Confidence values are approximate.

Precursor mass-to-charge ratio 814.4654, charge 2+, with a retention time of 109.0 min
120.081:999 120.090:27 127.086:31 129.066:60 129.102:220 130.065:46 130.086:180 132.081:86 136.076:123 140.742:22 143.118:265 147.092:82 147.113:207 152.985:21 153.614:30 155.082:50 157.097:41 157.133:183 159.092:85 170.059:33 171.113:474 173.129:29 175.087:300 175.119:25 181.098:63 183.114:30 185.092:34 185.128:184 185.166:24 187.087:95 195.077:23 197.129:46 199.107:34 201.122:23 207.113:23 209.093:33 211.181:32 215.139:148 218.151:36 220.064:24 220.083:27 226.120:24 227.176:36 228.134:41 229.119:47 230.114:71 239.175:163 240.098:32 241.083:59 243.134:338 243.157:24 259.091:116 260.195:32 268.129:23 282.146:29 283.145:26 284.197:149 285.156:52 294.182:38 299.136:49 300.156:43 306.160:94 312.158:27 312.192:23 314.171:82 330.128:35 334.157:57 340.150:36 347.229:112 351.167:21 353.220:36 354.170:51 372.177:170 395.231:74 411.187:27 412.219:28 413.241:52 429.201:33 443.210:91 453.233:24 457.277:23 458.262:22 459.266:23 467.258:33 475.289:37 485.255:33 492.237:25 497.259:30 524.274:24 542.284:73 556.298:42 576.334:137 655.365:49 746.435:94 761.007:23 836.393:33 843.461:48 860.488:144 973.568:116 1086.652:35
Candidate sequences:
1) VALEEIINGITQSLK - secure
Modifications: none; Molecular formula: C72H126N18O24; Monoisotopic mass: 1626.9192 Da; Precursor error: -1.8 ppm; Explained intensity: 37%; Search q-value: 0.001; Precursor neutral mass: 1626.916 Da
Assigned peaks: y(1)-H2O (129.102), y(1)-NH3 (130.086), a(2) (143.118), y(1) (147.113), b(2) (171.113), y(2) (260.195), b(3) (284.197), internal ING (285.156), internal ALE (314.171), y(3) (347.229), internal LEE (372.177), b(4)-H2O (395.231), b(4) (413.241), internal ALEE (443.210), y(4)-H2O (457.277), y(4)-NH3 (458.262), y(4) (475.289), b(5)-H2O (524.274), b(5) (542.284), y(5) (576.334), b(6) (655.365), y(7) (746.435), y(8)-NH3 (843.461), y(8) (860.488), y(9) (973.568), y(10) (1086.652)

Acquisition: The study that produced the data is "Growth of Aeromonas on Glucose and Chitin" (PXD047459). Species in the dataset: Aeromonas bestiarum and Aeromonas rivuli. Experimental condition: strain: DSM 13956; material: culture supernatant (secretome); medium: M9 minimal medium with amorphous chitin 0.5 g/L. Proteins were proteolysed with trypsin. Instrument: Q Exactive HF (fragmentation by HCD).